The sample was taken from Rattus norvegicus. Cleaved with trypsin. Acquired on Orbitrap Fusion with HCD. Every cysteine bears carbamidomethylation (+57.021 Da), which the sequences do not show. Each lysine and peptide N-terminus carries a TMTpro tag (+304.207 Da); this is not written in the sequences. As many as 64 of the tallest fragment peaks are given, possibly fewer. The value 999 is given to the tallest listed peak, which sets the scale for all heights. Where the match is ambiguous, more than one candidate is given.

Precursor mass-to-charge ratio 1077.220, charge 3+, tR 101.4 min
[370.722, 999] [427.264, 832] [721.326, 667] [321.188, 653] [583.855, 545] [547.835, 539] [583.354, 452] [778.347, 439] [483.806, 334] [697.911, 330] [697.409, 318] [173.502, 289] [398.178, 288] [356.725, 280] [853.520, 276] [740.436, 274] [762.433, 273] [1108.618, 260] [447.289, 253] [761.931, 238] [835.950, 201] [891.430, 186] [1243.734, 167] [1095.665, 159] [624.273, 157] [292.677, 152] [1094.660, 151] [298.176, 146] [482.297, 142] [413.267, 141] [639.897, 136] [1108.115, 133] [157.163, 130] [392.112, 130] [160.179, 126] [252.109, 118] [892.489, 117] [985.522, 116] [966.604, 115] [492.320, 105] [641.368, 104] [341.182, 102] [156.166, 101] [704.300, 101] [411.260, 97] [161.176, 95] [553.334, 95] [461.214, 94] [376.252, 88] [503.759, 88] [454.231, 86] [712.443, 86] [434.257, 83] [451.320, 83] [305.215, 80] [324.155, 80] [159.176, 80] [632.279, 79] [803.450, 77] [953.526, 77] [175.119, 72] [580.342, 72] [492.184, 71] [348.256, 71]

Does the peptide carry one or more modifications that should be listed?
Yes, oxidation on M13.

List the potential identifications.
* AAHGVLLQALDEM[+15.9949]LADAEAVLGPPEHNQ (high, 99%)

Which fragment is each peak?
| m/z | ion |
|---|---|
| 252.109 | int. HN |
| 292.677 | b3++ |
| 305.215 | whole tag |
| 321.188 | b4++ |
| 324.155 | int. PPE |
| 348.256 | a1+ |
| 370.722 | b5++ |
| 376.252 | b1+ |
| 392.112 | int. DEM[+15.9949] |
| 398.178 | y3+ |
| 427.264 | b6++ |
| 447.289 | b2+ |
| 461.214 | int. PPEH |
| 483.806 | b7++ |
| 547.835 | b8++ |
| 583.354 | b9++ |
| 583.855 | b9++ isotope |
| 624.273 | y5+ |
| 639.897 | b10++ |
| 641.368 | b4+ |
| 697.409 | b11++ |
| 697.911 | b11++ isotope |
| 704.300 | y6-NH3+ |
| 712.443 | a5+ |
| 721.326 | y6+ |
| 740.436 | b5+ |
| 761.931 | b12++ |
| 762.433 | b12++ isotope |
| 778.347 | y7+ |
| 853.520 | b6+ |
| 891.430 | y8+ |
| 966.604 | b7+ |
| 1094.660 | b8+ |
| 1095.665 | b8+ isotope |

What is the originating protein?
Immunity-related GTPase Q (Irgq, A0ABK0M2S5), residues 676 to 703.